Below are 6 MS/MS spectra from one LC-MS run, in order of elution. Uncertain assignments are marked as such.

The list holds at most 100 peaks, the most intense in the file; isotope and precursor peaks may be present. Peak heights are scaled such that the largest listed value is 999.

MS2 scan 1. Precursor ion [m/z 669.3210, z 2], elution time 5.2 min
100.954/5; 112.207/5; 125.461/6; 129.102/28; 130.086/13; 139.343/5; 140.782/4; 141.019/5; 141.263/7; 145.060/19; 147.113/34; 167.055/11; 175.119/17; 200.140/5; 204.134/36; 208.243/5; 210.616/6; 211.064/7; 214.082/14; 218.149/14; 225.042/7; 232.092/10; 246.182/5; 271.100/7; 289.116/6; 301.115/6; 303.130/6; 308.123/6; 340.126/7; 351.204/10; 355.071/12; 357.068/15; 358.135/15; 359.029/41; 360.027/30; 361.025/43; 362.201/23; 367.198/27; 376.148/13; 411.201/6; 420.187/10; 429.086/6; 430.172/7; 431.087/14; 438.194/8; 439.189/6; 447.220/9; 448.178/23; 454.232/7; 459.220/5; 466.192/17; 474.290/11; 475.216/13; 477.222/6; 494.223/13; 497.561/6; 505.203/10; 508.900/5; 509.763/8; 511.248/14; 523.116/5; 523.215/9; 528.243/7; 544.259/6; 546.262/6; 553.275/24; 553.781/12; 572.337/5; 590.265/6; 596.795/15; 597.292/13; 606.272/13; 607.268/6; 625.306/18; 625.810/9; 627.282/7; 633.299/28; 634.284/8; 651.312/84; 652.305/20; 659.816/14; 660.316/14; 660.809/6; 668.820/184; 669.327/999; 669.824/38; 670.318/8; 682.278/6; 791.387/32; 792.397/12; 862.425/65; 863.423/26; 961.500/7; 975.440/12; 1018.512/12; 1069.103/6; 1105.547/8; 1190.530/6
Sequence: SGSSGVAGKEDGSAK as its M+1 isotope
Est. probability: 99%
Cleavages seen: 12 of 14
From protein: tRNA pseudouridine(55) synthase (AXG93_2396s1510, A0A176VD04)
Residues: 185-199
Identified fragments:
- y1-18, 129.102
- y1-17, 130.086
- b2, 145.060
- y1, 147.113
- y2-18, 200.140
- b3-18, 214.082
- y2, 218.149
- b3, 232.092
- internal GSSG, 289.116
- b4-18, 301.115
- b5-18, 358.135
- y4, 362.201
- b5, 376.148
- a6, 447.220
- y5-18, 459.220
- b6, 475.216
- y5, 477.222
- y11(2+), 509.763
- b7-18, 528.243
- b7, 546.262
- y12(2+), 553.275
- y12(2+) 13C, 553.781
- y13(2+), 596.795
- y13(2+) 13C, 597.292
- y6, 606.272
- y14(2+), 625.306
- y14(2+) 13C, 625.810
- parent-18(2+), 659.816
- parent-17(2+), 660.316
- parent(2+), 668.820
- parent(2+) 13C, 669.327
- parent(2+) 13C2, 669.824
- y8, 791.387
- y8 13C, 792.397
- y9, 862.425
- y9 13C, 863.423
- y10, 961.500
- b11, 975.440
- y11, 1018.512
- y12, 1105.547
- b14, 1190.530

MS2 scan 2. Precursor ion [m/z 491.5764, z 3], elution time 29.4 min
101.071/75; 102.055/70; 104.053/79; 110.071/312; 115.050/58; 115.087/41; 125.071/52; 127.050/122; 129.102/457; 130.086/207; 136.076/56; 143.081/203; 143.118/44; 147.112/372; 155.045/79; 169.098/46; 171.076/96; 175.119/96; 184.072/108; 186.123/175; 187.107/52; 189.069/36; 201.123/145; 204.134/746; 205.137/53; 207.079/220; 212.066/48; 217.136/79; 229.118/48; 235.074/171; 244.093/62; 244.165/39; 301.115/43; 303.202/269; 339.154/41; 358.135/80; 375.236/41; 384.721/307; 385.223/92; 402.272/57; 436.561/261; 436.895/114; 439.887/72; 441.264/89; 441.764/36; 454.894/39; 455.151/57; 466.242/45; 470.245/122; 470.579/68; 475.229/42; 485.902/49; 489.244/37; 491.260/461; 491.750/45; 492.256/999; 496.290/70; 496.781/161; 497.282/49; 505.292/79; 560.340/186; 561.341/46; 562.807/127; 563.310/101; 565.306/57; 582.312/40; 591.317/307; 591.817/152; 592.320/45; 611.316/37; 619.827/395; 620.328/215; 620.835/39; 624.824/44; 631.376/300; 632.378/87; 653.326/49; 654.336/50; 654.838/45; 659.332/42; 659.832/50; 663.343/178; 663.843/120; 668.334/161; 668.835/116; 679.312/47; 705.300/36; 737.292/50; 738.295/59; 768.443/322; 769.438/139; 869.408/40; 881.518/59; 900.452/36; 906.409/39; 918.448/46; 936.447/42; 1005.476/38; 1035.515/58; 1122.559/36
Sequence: M(+15.99)SGGDQIHAGTVVGK
Est. probability: 75%
Other contenders: none of these [25%]
Identified fragments:
- immonium Q, 101.071
- immonium M, 104.053
- immonium H, 110.071
- internal GG, 115.050
- y1-18, 129.102
- y1-17, 130.086
- y1, 147.112
- b2-64, 171.076
- y2-18, 186.123
- y2-17, 187.107
- internal TV, 201.123
- y2, 204.134
- y2 13C, 205.137
- a2, 207.079
- b2, 235.074
- internal DQ, 244.093
- internal GDQ, 301.115
- y3, 303.202
- internal GGDQ, 358.135
- y8(2+), 384.721
- y8(2+) 13C, 385.223
- y4, 402.272
- y9(2+), 441.264
- y9(2+) 13C, 441.764
- parent-64(3+), 470.245
- parent-64(3+) 13C, 470.579
- parent-17(3+), 485.902
- y10-18(2+), 496.290
- y10-17(2+), 496.781
- y10-17(2+) 13C, 497.282
- y10(2+), 505.292
- y6, 560.340
- y6 13C, 561.341
- y11(2+), 562.807
- y11(2+) 13C, 563.310
- y12-18(2+), 582.312
- y12(2+), 591.317
- y12(2+) 13C, 591.817
- y12(2+) 13C2, 592.320
- y13-17(2+), 611.316
- y13(2+), 619.827
- y13(2+) 13C, 620.328
- y13(2+) 13C2, 620.835
- y7, 631.376
- y7 13C, 632.378
- y14-18(2+), 654.336
- y14-18(2+) 13C, 654.838
- y14(2+), 663.343
- y14(2+) 13C, 663.843
- y9, 881.518
- b10-64, 906.409

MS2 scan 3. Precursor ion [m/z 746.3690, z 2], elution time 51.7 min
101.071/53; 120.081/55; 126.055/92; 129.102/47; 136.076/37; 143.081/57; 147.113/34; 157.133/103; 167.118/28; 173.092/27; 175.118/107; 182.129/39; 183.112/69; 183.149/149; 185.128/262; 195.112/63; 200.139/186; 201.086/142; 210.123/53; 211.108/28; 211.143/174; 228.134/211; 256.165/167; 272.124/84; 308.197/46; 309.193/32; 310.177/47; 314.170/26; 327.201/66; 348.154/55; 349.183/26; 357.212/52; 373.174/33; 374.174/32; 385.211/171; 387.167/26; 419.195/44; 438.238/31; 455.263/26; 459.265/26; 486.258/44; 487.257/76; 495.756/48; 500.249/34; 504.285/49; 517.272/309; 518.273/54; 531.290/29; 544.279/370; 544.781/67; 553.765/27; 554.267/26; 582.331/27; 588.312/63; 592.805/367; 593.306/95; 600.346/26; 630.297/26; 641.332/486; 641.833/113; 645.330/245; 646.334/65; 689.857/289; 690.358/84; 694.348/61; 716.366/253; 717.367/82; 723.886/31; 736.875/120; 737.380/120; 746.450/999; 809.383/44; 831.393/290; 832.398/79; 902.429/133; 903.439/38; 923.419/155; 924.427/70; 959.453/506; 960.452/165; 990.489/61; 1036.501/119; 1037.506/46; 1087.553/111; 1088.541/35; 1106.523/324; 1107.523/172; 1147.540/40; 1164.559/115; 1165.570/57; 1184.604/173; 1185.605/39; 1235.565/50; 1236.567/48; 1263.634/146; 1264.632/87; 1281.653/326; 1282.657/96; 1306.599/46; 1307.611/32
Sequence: LAAEFGADAGAPASSR as its M+1 isotope
Est. probability: 99%
Cleavages seen: 12 of 15
Identified fragments:
- immonium F, 120.081
- a2, 157.133
- b2-18, 167.118
- y1, 175.118
- b2, 185.128
- b3, 256.165
- internal AAE, 272.124
- internal AEF, 348.154
- y3, 349.183
- a4, 357.212
- b4, 385.211
- internal AAEF, 419.195
- y5-17, 500.249
- y5, 517.272
- y5 13C, 518.273
- y12(2+), 553.765
- y12(2+) 13C, 554.267
- y6, 588.312
- y7, 645.330
- y7 13C, 646.334
- y8, 716.366
- y8 13C, 717.367
- y9, 831.393
- y9 13C, 832.398
- y10, 902.429
- y10 13C, 903.439
- y11, 959.453
- y11 13C, 960.452
- y12, 1106.523
- y12 13C, 1107.523
- y13, 1235.565
- y13 13C, 1236.567
- y14, 1306.599
- y14 13C, 1307.611

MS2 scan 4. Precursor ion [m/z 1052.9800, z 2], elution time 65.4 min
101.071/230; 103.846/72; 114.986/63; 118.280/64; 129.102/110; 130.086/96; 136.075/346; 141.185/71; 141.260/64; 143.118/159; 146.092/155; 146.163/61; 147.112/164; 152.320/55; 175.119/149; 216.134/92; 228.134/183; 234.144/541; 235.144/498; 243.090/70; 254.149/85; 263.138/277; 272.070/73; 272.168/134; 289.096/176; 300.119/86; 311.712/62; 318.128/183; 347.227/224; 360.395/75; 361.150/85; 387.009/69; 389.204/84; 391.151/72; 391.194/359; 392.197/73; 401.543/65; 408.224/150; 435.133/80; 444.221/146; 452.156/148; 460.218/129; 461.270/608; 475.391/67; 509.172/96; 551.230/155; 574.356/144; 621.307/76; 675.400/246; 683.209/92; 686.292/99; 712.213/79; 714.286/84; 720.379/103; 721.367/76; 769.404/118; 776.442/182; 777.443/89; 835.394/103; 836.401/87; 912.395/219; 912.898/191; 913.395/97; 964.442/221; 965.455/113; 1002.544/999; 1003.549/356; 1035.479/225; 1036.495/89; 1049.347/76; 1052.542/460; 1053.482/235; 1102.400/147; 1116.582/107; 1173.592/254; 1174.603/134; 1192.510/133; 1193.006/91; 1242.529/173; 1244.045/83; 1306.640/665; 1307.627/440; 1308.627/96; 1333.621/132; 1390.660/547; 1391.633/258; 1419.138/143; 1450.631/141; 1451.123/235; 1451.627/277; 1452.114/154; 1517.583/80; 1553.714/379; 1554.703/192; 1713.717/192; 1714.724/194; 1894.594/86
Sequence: YVQC(+57.02)YGC(+57.02)GNPETTINISK as its M+1 isotope
Est. probability: 99%
Cleavages seen: 15 of 17
From protein: W2 domain-containing protein (AXG93_685s1060, A0A176WF14)
Residues: 236-253
Identified fragments:
- immonium Q, 101.071
- y1-18, 129.102
- y1-17, 130.086
- immonium Y, 136.075
- y1, 147.112
- y2-18, 216.134
- internal VQ, 228.134
- y2, 234.144
- a2, 235.144
- b2, 263.138
- internal QC(+57.02), 289.096
- y3, 347.227
- b3, 391.194
- b3 13C, 392.197
- internal QC(+57.02)Y, 452.156
- y4, 461.270
- b4, 551.230
- y5, 574.356
- y6, 675.400
- a5, 686.292
- b5, 714.286
- y7, 776.442
- y7 13C, 777.443
- y16-18(2+), 912.395
- y16-18(2+) 13C, 912.898
- y16-18(2+) 13C2, 913.395
- y9, 1002.544
- y9 13C, 1003.549
- b9, 1102.400
- y10, 1116.582
- y11, 1173.592
- y11 13C, 1174.603
- y12, 1333.621
- y13, 1390.660
- y14, 1553.714

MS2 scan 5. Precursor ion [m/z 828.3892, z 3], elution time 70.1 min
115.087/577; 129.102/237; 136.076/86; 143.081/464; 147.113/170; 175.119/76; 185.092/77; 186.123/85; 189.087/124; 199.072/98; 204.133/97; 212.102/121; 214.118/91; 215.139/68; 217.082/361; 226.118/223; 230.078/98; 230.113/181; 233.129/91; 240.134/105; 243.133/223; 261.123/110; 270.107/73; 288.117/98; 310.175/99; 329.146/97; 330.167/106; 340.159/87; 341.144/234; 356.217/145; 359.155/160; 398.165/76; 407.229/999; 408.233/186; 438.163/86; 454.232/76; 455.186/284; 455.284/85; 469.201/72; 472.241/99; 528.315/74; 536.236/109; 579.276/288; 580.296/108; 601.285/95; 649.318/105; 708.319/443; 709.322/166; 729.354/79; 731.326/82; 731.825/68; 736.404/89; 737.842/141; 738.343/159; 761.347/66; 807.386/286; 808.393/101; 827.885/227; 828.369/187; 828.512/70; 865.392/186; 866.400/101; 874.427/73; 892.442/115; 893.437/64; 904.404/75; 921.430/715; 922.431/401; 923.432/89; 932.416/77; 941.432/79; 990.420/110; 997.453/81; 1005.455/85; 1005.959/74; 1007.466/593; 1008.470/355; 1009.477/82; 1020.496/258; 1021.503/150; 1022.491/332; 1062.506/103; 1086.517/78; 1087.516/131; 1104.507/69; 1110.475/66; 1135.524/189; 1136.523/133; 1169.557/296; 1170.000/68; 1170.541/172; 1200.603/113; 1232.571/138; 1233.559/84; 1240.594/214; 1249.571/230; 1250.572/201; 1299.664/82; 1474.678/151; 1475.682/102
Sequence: AASELEKYDPQNDVNVEGDPYK as its M+2 isotope
Est. probability: 99%
Cleavages seen: 17 of 21
Identified fragments:
- a2, 115.087
- y1-18, 129.102
- immonium Y, 136.076
- b2, 143.081
- y1, 147.113
- internal VN-28, 186.123
- internal SE-28, 189.087
- internal SE-18, 199.072
- b3-18, 212.102
- internal VN, 214.118
- internal EL-28, 215.139
- internal SE, 217.082
- internal PQ, 226.118
- internal ND, 230.078
- b3, 230.113
- internal PY-28, 233.129
- internal EL, 243.133
- internal PY, 261.123
- internal GDP, 270.107
- internal ASE, 288.117
- y2, 310.175
- internal NDV, 329.146
- internal SEL, 330.167
- internal PQN, 340.159
- b4-18, 341.144
- b4, 359.155
- y3, 407.229
- y3 13C, 408.233
- b5-18, 454.232
- internal DPQN, 455.186
- b5, 472.241
- internal EKYD, 536.236
- y5, 579.276
- b6, 601.285
- y6, 708.319
- y6 13C, 709.322
- b13(2+), 731.326
- b13(2+) 13C, 731.825
- y13(2+), 737.842
- y13(2+) 13C, 738.343
- y7, 807.386
- y7 13C, 808.393
- b8-18, 874.427
- b8, 892.442
- y8-17, 904.404
- y8, 921.430
- y8 13C, 922.431
- y8 13C2, 923.432
- y16-17(2+), 932.416
- y17(2+), 1005.455
- y17(2+) 13C, 1005.959
- b9, 1007.466
- b9 13C, 1008.470
- b9 13C2, 1009.477
- y9, 1020.496
- y9 13C, 1021.503
- b10-18, 1086.517
- b10-18 13C, 1087.516
- y10, 1135.524
- y10 13C, 1136.523
- b11, 1232.571
- y11, 1249.571
- y11 13C, 1250.572
- y13, 1474.678
- y13 13C, 1475.682

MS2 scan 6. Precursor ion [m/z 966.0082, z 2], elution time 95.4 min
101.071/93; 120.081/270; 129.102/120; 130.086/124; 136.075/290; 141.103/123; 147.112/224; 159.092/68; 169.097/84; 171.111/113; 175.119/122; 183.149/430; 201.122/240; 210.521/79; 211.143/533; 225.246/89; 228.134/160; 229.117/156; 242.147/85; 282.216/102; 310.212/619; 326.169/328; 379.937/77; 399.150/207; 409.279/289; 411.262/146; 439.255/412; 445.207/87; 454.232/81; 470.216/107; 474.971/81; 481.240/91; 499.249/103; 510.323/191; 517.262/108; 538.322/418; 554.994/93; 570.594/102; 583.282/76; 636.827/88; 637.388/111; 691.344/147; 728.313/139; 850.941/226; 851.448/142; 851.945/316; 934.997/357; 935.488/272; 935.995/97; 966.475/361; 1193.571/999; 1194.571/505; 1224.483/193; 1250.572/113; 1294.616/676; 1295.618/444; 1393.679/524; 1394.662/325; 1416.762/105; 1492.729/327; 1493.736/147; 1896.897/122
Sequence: N(+0.98)LPIVVTPSQLEEEFSK
Est. probability: 85%
Other contenders: none of these [15%]
Cleavages seen: 7 of 16
From protein: NTF2 domain-containing protein (AXG93_1593s1500, A0A176WNK1)
Residues: 323-339
Identified fragments:
- immonium Q, 101.071
- immonium F, 120.081
- y1-18, 129.102
- y1-17, 130.086
- y1, 147.112
- internal LP-28, 183.149
- a2, 201.122
- internal LP, 211.143
- b2, 229.117
- internal QL, 242.147
- internal PIV, 310.212
- b3, 326.169
- internal PIVV, 409.279
- b4, 439.255
- a5, 510.323
- b5, 538.322
- b6, 637.388
- y15(2+), 851.945
- y10, 1193.571
- y10 13C, 1194.571
- y11, 1294.616
- y11 13C, 1295.618
- y12, 1393.679
- y13, 1492.729
- y13 13C, 1493.736

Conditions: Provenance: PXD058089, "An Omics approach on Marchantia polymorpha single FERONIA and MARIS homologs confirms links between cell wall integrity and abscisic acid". The sample derives from Marchantia polymorpha. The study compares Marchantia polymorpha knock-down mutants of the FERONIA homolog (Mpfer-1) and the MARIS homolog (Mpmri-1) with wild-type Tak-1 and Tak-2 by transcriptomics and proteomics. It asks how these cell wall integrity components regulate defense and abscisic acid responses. Sample details: run type: fraction series; material: thallus with rhizoids; pooled conditions: Tak-1, Tak-2, Mpfer-1, Mpmri-1; extract: strong cation exchange fractionation; fraction: SCX fraction 5. Digestion enzyme: trypsin. Measured on Q Exactive Plus (HCD).